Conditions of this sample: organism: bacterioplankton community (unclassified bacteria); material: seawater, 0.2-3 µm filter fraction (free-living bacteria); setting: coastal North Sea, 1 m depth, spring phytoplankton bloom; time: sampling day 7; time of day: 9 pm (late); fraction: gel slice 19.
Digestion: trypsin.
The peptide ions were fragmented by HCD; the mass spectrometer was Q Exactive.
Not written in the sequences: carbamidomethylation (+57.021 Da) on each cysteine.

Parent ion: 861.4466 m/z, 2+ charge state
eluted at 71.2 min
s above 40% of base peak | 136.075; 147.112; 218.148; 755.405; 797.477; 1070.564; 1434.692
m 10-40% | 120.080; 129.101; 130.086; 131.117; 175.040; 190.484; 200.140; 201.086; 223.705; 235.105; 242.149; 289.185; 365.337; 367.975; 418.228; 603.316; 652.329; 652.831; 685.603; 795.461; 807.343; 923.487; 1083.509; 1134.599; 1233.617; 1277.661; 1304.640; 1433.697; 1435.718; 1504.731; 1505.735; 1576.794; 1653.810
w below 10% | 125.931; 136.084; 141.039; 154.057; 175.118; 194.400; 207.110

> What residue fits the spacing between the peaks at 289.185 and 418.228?
Gap of 129.043 observed, consistent with residue mass 129.043 for glutamate (E).

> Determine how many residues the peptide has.
The peptide is 15 residues long.

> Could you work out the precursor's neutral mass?
Taking the proton mass 1.00728 off the m/z and then multiplying by 2 gives 1720.879 Da.

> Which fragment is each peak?
ion	m/z
y1 +K	147.112
y2 +A	218.148
y3 +A	289.185
y4 +E	418.228
y6 +YA	652.329
b2 +LQ	242.149
b6	755.405
b8 +PA	923.487
b9 +F	1070.564
b10 +Y	1233.617
b11++ +A	652.831
b12 +E	1433.697
b13 +A	1504.731
y1-H2O	129.101
y1-NH3	130.086
int. AE	201.086
int. YA-CO	207.110
int. YA	235.105
immonium F	120.080
immonium Y	136.075
b12 iso1	1434.692
b13 iso1	1505.735

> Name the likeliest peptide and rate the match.
LQIERDPAFYAEAAK
Est. probability: 99%
Alternatives: none

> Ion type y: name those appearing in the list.
y1, y2, y3, y4 and y6.